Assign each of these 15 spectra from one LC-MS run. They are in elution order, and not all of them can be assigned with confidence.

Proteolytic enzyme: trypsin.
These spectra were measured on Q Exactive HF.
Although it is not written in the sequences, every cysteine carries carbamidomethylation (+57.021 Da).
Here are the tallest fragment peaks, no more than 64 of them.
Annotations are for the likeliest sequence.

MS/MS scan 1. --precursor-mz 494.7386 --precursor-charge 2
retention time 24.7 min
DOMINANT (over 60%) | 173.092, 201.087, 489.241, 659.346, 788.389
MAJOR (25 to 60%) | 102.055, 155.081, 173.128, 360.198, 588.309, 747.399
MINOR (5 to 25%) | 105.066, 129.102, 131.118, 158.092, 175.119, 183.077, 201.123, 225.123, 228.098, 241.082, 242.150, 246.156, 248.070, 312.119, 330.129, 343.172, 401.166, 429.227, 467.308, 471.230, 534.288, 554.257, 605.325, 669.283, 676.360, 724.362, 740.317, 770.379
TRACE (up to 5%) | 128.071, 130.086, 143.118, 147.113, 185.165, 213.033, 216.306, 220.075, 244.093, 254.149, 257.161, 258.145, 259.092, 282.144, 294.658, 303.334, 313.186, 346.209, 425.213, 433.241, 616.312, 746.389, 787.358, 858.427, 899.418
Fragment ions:
ion	m/z
y1	175.119
y2	246.156
y3	360.198
y4	489.241
y5	588.309
y5++	294.658
y6	659.346
y7	788.389
b2	201.087
b3	330.129
b4	401.166
y1-NH3	158.092
y3-NH3	343.172
y4-H2O	471.230
y7-H2O	770.379
y8-H2O	899.418
b2-H2O	183.077
b3-H2O	312.119
a2	173.092
internal EE-H2O	241.082
internal EN	244.093
internal EE	259.092
immonium E	102.055
Matches:
#1 AEEAVENAR: almost certain, 98%
Molecular formula: C39H65N13O17
Another precursor seems to contribute: LQAAATSAQK (2+, m/z 494.77): y1 147.113, b2 242.150, b3 313.186, y3 346.209, y4 433.241, y5 534.288, y6 605.325, y7 676.360, y8 747.399

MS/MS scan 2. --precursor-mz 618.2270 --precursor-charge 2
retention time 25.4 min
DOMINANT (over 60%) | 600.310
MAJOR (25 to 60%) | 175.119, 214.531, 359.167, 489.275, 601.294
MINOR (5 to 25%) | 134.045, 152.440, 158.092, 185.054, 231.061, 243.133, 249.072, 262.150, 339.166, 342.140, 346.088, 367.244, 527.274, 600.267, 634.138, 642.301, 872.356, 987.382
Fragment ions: no ion series assigned
Matches: no confident match

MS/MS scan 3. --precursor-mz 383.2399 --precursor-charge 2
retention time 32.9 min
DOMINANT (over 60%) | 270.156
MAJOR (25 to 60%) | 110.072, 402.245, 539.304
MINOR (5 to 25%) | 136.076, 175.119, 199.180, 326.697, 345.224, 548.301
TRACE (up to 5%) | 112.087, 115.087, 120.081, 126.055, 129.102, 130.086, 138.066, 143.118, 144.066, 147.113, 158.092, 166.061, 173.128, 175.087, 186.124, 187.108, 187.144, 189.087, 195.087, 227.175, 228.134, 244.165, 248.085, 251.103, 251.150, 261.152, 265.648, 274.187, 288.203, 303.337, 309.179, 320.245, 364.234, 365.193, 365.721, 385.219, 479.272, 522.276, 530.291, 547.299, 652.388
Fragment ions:
ion	m/z
y1	175.119
y2	288.203
y3	345.224
y4	402.245
y5	539.304
y5++	270.156
y6	652.388
y6++	326.697
b2	227.175
b3	364.234
y1-NH3	158.092
y4-NH3	385.219
y5-NH3	522.276
a2	199.180
internal HG	195.087
internal GGL	228.134
internal IH	251.150
internal IHGG	365.193
immonium H	110.072
immonium R-NH3	112.087
Matches:
#1 LIHGGLR: highly likely, 95%
Molecular formula: C34H60N12O8

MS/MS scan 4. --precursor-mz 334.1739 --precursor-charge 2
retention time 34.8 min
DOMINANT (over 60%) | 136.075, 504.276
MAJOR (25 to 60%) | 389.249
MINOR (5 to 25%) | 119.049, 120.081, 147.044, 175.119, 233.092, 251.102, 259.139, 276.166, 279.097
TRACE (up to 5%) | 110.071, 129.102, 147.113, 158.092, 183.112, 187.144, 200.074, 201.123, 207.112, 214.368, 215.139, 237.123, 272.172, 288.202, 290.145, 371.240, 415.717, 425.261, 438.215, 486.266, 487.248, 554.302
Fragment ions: no ion series assigned
Matches: not identified

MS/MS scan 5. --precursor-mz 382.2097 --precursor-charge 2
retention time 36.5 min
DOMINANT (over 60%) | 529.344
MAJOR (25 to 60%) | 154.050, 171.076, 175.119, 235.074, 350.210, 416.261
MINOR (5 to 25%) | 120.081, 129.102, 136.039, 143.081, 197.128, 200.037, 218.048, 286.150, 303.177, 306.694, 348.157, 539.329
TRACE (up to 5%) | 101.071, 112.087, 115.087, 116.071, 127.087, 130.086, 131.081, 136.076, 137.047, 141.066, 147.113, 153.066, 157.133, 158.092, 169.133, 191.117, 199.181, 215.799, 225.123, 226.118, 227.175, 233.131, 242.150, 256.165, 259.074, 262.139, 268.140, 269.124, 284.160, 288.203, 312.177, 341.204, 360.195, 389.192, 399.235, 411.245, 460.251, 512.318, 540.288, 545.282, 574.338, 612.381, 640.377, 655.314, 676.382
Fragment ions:
ion	m/z
y1	175.119
y2	288.203
y4	416.261
y5	529.344
b2	235.074
b3	348.157
y1-NH3	158.092
y4-NH3	399.235
y5-NH3	512.318
b2-CH4SO	171.076
b3-CH4SO	284.160
p-CH4SO++	350.210
internal IAG	242.150
immonium R-NH3	112.087
Matches:
#1 M(+15.99)SIAGLR: about even, 40%

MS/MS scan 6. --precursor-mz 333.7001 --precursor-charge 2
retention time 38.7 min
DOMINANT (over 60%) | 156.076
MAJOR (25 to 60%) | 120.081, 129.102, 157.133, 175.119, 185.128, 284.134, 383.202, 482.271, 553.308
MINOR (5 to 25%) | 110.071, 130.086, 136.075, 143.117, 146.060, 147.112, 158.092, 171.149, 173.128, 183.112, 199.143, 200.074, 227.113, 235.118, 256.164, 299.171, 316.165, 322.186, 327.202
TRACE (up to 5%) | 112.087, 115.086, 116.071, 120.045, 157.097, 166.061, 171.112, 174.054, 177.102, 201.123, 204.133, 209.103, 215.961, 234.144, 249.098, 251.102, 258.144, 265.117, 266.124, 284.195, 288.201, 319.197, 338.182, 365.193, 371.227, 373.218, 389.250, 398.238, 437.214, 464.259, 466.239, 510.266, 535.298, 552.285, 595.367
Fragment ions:
ion	m/z
y1	156.076
y2	227.113
y3	284.134
y4	383.202
y5	482.271
y6	553.308
b2	185.128
b3	284.195
y2-H2O	209.103
y3-H2O	266.124
y4-H2O	365.193
a2	157.133
internal VG-CO	129.102
internal AV-CO	143.117
internal VG	157.097
internal AV	171.112
internal VV-CO	171.149
internal VV	199.143
internal VVG	256.164
internal AVVG	327.202
immonium H	110.071
Matches:
#1 IAVVGAH: highly likely, 95%
Molecular formula: C30H51N9O8

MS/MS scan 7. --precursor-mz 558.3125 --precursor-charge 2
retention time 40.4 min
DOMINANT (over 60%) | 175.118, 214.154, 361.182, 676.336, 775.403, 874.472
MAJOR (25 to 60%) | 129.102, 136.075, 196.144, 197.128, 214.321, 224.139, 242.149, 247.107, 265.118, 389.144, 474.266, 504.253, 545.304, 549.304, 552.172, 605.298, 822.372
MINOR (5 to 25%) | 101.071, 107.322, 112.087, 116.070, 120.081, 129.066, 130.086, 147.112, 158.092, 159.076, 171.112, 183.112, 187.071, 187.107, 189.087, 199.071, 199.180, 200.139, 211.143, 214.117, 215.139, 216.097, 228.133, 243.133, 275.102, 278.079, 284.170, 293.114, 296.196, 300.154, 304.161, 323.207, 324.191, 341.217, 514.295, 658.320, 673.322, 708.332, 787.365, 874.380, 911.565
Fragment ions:
ion	m/z
y1	175.118
y5	504.253
y6	605.298
y7	676.336
y8	775.403
y9	874.472
b2	242.149
b3	341.217
y1-NH3	158.092
y7-H2O	658.320
b2-H2O	224.139
b3-H2O	323.207
b3-NH3	324.191
a1	101.071
a2	214.154
p-H2O++	549.304
internal TG	159.076
internal VA	171.112
immonium R-NH3	112.087
Matches:
#1 QIVVATGSNAR: highly likely, 95%
Molecular formula: C46H82N16O16

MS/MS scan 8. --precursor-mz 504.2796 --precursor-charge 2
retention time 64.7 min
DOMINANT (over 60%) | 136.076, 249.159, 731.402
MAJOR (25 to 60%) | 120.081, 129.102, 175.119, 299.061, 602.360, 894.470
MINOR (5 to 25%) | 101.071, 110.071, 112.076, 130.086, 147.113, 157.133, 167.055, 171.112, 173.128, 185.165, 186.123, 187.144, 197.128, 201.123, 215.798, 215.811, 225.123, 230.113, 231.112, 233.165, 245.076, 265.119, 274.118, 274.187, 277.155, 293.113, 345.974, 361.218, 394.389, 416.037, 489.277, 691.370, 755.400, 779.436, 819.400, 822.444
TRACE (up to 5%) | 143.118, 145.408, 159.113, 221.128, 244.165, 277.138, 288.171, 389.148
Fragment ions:
ion	m/z
y1	175.119
y2	274.187
y3	361.218
y4	489.277
y5	602.360
y6	731.402
y7	894.470
b2	277.155
a2	249.159
internal YE-CO	265.119
internal YE	293.113
immonium Q	101.071
immonium Y	136.076
Matches:
#1 IYELQSVR: highly likely, 90%
Molecular formula: C45H74N12O14

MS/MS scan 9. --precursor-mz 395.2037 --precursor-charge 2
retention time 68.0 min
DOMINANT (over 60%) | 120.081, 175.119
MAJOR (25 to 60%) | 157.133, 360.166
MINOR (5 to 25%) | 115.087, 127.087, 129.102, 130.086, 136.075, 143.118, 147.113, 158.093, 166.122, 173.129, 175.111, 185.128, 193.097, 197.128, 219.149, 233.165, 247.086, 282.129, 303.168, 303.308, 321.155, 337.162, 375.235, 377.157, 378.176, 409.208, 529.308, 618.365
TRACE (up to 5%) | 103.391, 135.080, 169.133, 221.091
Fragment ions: no ion series assigned
Matches: no peptide assigned

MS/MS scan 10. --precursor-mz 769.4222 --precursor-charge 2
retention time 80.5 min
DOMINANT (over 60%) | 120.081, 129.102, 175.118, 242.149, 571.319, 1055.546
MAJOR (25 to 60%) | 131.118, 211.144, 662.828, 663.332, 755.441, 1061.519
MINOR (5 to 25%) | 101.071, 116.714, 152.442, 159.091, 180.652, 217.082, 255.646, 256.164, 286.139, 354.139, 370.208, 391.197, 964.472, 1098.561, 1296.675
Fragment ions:
ion	m/z
y1	175.118
y5	571.319
y7	755.441
y11	1055.546
b2	242.149
b3	370.208
internal IP	211.144
immonium Q	101.071
Matches:
#1 LQQLGGGEAIPLEGR: highly likely, 90%
Molecular formula: C66H112N20O22

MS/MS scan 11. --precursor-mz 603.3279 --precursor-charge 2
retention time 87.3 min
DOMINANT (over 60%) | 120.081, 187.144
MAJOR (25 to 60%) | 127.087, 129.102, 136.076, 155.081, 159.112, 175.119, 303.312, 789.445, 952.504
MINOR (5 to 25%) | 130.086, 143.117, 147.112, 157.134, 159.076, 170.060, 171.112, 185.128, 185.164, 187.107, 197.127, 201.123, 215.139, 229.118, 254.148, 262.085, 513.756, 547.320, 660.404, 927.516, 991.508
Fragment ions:
ion	m/z
y1	175.119
y5	547.320
y6	660.404
y7	789.445
y8	952.504
b2	155.081
b3	254.148
a2	127.087
immonium Y	136.076
Matches:
#1 GPVYEISALTR: highly likely, 90%
Molecular formula: C54H88N14O17

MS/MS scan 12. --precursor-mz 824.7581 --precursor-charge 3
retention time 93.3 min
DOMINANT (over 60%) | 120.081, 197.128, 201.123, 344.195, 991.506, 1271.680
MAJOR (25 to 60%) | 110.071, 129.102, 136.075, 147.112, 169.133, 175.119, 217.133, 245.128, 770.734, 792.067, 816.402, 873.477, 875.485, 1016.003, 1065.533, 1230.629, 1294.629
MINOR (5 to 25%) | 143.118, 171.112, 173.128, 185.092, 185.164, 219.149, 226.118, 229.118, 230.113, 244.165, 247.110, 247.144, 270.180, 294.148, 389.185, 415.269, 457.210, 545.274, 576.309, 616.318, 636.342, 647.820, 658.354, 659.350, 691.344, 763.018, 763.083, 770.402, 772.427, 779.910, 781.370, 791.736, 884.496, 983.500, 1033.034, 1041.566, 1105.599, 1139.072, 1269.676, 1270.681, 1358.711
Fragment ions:
ion	m/z
y1	147.112
y2	294.148
y3	457.210
y12	1294.629
y12++	647.820
y22+++	791.736
b2	197.128
b3	344.195
b6	658.354
b10	1041.566
y1-H2O	129.102
y12-CH4SO	1230.629
a2	169.133
immonium H	110.071
immonium F	120.081
immonium Y	136.075
y22+++ 13C	792.067
Matches:
#1 VPFVSQQLAAHPGPVIASTDYM(+15.99)K: highly likely, 90%
Molecular formula: C112H174N28O33S

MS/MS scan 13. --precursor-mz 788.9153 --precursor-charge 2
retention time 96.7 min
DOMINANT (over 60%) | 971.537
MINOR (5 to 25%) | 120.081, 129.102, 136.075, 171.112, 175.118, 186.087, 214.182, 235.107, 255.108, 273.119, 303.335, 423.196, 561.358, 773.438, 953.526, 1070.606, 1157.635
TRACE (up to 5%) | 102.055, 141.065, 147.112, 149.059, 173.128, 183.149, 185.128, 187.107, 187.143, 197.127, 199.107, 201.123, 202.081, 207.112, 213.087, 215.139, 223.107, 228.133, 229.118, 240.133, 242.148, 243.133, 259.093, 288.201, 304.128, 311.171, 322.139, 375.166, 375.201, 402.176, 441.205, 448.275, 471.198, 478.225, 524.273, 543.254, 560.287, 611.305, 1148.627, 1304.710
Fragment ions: no ion series assigned
Matches: none found

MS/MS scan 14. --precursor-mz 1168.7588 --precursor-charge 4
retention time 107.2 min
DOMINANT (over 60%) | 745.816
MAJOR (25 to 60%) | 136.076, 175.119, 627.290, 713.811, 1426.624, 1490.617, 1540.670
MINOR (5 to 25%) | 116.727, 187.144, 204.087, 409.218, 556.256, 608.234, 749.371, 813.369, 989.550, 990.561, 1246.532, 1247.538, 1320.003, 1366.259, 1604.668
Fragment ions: no ion series assigned
Matches: no confident match

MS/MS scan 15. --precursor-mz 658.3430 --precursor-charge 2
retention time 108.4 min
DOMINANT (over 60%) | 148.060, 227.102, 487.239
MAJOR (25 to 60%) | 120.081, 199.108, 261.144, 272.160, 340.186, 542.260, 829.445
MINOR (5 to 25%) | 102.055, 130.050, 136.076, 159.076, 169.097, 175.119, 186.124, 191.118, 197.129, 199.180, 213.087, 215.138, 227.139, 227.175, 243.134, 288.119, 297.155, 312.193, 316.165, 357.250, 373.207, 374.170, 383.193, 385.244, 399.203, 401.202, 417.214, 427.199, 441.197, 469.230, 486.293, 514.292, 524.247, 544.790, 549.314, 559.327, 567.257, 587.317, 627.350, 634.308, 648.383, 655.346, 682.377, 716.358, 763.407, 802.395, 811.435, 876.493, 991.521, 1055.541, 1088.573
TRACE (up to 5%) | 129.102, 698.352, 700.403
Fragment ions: no ion series assigned
Matches: no peptide assigned